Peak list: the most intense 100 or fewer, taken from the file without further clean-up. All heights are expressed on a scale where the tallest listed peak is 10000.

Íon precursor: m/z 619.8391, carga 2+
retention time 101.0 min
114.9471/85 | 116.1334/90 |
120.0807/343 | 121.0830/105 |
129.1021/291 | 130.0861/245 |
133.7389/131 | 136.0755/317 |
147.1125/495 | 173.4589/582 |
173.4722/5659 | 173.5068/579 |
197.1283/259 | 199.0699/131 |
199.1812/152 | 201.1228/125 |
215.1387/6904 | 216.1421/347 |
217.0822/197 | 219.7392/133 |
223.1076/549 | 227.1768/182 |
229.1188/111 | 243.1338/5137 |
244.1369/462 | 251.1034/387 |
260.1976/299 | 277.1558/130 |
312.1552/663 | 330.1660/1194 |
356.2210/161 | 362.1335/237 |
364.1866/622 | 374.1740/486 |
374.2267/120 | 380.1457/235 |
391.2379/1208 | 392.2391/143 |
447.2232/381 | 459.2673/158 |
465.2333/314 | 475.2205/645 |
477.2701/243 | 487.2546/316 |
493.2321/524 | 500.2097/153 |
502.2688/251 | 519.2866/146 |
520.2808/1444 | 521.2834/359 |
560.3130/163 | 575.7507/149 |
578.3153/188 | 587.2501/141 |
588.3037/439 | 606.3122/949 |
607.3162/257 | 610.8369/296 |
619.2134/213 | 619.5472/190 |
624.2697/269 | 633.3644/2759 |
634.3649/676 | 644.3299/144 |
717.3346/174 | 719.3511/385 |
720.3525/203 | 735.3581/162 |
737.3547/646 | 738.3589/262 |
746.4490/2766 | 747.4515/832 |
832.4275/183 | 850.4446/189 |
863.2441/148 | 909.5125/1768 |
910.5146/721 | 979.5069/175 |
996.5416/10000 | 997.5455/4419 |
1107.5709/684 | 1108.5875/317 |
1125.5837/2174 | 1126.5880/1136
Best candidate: IESYIIEMLK, 99%
Elemental formula: C57H95N11O17S
Bonds covered: 9 of 9
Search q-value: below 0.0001
Peaks accounted for: 129.10: y1-H2O | 130.09: y1-NH3 | 136.08: Imm-Y | 147.11: y1 | 199.07: internal-ES-H2O | 199.18: internal-II-CO | 215.14: a2 | 216.14: a2 M+1 | 217.08: internal-ES | 223.11: internal-SY-CO | 227.18: internal-II | 243.13: b2 | 244.14: b2 M+1 | 251.10: internal-SY | 260.20: y2 | 277.16: internal-YI | 312.16: b3-H2O | 330.17: b3 | 356.22: internal-IIE | 362.13: internal-ESY-H2O | 364.19: internal-SYI | 374.17: internal-IEM | 380.15: internal-ESY | 391.24: y3 | 392.24: y3 M+1 | 465.23: a4 | 475.22: b4-H2O | 477.27: internal-SYII | 493.23: b4 | 502.27: y4-H2O | 520.28: y4 | 521.28: y4 M+1 | 578.32: a5 | 588.30: b5-H2O | 606.31: b5 | 607.32: b5 M+1 | 610.84: precursor-H2O 2+ | 633.36: y5 | 634.36: y5 M+1 | 746.45: y6 | 747.45: y6 M+1 | 909.51: y7 | 910.51: y7 M+1 | 996.54: y8 | 997.55: y8 M+1 | 1107.57: y9-H2O | 1125.58: y9 | 1126.59: y9 M+1

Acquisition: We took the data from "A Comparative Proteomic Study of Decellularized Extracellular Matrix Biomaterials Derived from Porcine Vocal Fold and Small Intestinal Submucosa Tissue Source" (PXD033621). Organism(s): Sus scrofa. Sample conditions: material: vocal fold; treatment: decellularized. Peptides were produced with trypsin as the protease. The spectra were recorded on Orbitrap Fusion.